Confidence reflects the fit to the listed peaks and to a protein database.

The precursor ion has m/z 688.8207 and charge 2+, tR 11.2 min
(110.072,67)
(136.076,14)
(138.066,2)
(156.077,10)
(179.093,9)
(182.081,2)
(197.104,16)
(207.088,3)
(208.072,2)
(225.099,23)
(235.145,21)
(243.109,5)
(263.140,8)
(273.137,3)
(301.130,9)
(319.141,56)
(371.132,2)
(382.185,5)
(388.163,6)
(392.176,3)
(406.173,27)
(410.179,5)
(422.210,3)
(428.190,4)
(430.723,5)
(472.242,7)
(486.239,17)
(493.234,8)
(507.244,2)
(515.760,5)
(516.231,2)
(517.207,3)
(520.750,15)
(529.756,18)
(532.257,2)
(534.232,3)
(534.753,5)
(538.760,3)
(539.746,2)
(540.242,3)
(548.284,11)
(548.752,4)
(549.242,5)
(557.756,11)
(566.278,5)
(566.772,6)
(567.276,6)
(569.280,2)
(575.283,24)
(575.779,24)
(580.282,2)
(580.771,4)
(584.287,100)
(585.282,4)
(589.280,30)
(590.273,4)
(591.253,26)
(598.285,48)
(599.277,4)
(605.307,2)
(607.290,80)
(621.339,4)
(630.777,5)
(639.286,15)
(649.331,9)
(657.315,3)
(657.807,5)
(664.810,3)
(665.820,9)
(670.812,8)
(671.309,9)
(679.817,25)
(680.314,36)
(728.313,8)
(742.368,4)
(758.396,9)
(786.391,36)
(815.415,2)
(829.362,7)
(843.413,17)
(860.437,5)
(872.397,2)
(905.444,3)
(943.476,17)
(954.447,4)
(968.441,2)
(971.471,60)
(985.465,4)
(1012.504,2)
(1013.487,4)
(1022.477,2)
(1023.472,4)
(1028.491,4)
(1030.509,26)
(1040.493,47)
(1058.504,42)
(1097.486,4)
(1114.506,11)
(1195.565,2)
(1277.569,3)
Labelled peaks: 182.08 [y1+], 319.14 [y2+], 406.17 [y3+], 534.23 [y4+], 591.25 [y5+], 728.31 [y6+], 829.36 [y7+], 985.47 [y8+], 493.23 [y8++], 1114.51 [y9+], 557.76 [y9++], 1277.57 [y10+], 639.29 [y10++], 263.14 [b2+], 548.28 [b4+], 649.33 [b5+], 786.39 [b6+], 843.41 [b7+], 422.21 [b7++], 971.47 [b8+], 486.24 [b8++], 1058.50 [b9+], 529.76 [b9++], 1195.57 [b10+], 598.29 [b10++], 301.13 [y2-H2O+], 388.16 [y3-H2O+], 517.21 [y4-NH3+], 968.44 [y8-NH3+], 1097.49 [y9-NH3+], 548.75 [y9-H2O++], 549.24 [y9-NH3++], 630.78 [y10-NH3++], 954.45 [b8-NH3+], 1040.49 [b9-H2O+], 520.75 [b9-H2O++], 589.28 [b10-H2O++], 235.15 [a2+], 621.34 [a5+], 758.40 [a6+], 815.42 [a7+], 943.48 [a8+], 1030.51 [a9+], 679.82 [precursor-H2O++], 680.31 [precursor-NH3++], 197.10 [int(SH-CO)], 207.09 [int(SH-H2O)], 225.10 [int(SH)], 410.18 [int(HGQS)], 110.07 [imm H], 136.08 [imm Y]
Sequence: VYERTHGQSHY
Est. probability: 0.99
Formula: C60H85N19O19 | Source protein: Protamine-2 (PRM2, P04554)

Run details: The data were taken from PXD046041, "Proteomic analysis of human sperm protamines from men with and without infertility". Sample source (organism): Homo sapiens. The sample: material: sperm; extract: acid-extracted protamines, gel bands of protamine 1 and 2. The digesting enzyme was chymotrypsin. Instrument for these spectra: Orbitrap Fusion Lumos.